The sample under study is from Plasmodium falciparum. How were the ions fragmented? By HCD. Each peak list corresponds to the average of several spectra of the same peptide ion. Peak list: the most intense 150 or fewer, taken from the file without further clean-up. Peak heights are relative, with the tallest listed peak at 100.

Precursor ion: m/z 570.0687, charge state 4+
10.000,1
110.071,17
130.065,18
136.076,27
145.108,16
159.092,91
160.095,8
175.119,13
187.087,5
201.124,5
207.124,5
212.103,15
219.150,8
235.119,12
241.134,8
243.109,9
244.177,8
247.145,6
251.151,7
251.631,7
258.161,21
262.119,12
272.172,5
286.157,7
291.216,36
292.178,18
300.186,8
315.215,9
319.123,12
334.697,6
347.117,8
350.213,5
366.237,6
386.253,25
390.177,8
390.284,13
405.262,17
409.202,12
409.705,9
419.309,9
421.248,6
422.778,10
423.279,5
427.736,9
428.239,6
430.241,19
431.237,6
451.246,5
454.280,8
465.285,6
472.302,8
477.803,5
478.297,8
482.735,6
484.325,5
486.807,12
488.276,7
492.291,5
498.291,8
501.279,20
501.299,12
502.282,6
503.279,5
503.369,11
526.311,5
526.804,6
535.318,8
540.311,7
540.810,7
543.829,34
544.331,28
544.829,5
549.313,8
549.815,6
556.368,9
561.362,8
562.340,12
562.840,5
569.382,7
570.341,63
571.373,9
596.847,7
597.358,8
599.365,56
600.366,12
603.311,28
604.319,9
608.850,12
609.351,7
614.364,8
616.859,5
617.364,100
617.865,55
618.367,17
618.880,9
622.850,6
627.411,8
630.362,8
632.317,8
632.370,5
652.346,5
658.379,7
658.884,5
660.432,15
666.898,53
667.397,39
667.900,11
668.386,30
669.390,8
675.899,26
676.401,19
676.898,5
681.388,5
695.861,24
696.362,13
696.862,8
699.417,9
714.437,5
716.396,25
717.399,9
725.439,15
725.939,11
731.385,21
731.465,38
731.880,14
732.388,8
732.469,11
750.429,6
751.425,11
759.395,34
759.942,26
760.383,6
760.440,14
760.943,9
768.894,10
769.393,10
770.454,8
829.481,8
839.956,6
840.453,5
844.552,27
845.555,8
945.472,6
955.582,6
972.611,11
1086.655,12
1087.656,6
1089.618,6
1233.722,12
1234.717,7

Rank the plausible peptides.
(+144.10)-VAANVC(+57.02)WVFNQLAVNK(+144.10)R (99%)

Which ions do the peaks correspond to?
ion	m/z
intact tag	145.108
immonium W	159.092
immonium W M+1	160.095
y1	175.119
int(VF-CO)	219.150
int(NQ)	243.109
b1	244.177
int(VF)	247.145
int(WV-CO)	258.161
int(FN)	262.119
int(WV)	286.157
b2	315.215
int(C(+57.02)W-CO)	319.123
int(C(+57.02)W)	347.117
y5++	366.237
b3	386.253
int(FNQ)	390.177
y6++	422.778
y6++ M+1	423.279
y7-NH3++	478.297
y7++	486.807
y8-NH3++	535.318
y8++	543.829
y8++ M+1	544.331
y8++ M+2	544.829
y3	561.362
a5	571.373
b5	599.365
b5 M+1	600.366
y9-NH3++	608.850
y9-NH3++ M+1	609.351
y9++	617.364
y9++ M+1	617.865
y9++ M+2	618.367
y10-NH3++	658.379
y10-NH3++ M+1	658.884
y4	660.432
y10++	666.898
y10++ M+1	667.397
y10++ M+2	667.900
y5-NH3	714.437
y5	731.465
y5 M+1	732.469
y11-NH3++	751.425
b6	759.395
y11++	759.942
y11++ M+1	760.440
y11++ M+2	760.943
y12++	839.956
y12++ M+1	840.453
y6	844.552
y6 M+1	845.555
b7	945.472
y7-NH3	955.582
y7	972.611
y8	1086.655
y8 M+1	1087.656
y9	1233.722
y9 M+1	1234.717

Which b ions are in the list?
b1, b2, b3, b5, b6 and b7.

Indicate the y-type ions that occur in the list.
y1, y3, y4, y5, y6, y7, y8, y9, y10, y11 and y12.